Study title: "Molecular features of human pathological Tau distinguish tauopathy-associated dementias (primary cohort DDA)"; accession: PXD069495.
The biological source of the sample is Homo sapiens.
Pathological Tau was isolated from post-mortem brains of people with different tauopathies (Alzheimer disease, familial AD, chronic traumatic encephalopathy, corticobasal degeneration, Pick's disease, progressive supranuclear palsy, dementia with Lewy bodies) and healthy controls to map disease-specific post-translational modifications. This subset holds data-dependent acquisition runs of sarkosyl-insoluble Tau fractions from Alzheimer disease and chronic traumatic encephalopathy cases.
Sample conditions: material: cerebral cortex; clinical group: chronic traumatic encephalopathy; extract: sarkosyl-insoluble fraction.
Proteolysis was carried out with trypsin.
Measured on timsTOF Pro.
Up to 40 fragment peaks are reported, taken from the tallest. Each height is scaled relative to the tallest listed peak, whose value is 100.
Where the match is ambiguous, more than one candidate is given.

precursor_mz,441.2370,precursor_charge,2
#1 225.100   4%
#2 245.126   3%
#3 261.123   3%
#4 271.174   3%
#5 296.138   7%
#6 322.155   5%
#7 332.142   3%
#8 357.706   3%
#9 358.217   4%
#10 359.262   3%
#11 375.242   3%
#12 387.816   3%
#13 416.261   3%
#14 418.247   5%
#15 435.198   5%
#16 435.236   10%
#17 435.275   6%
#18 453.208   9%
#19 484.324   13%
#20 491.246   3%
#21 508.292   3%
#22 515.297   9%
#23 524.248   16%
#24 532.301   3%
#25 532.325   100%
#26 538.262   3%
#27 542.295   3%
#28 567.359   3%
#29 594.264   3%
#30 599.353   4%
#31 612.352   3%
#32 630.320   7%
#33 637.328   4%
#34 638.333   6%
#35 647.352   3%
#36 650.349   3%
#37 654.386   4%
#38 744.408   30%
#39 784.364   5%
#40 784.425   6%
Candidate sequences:
#1 HPDPFLR [confident]
Chemical formula: C41H60N12O10; Theoretical neutral mass: 880.4555 Da; Intensity explained: 55%; Cleavages seen: 5 of 6; Measured neutral mass: 880.459 Da; Peptide ends: one end was not made by the enzyme
Labelled peaks: {"271.17": "y2-NH3+", "322.16": "a3+", "418.25": "y3-NH3+", "435.28": "y3+", "515.30": "y4-NH3+", "532.33": "y4+", "594.26": "b5+", "630.32": "y5-NH3+", "647.35": "y5+", "744.41": "y6+"}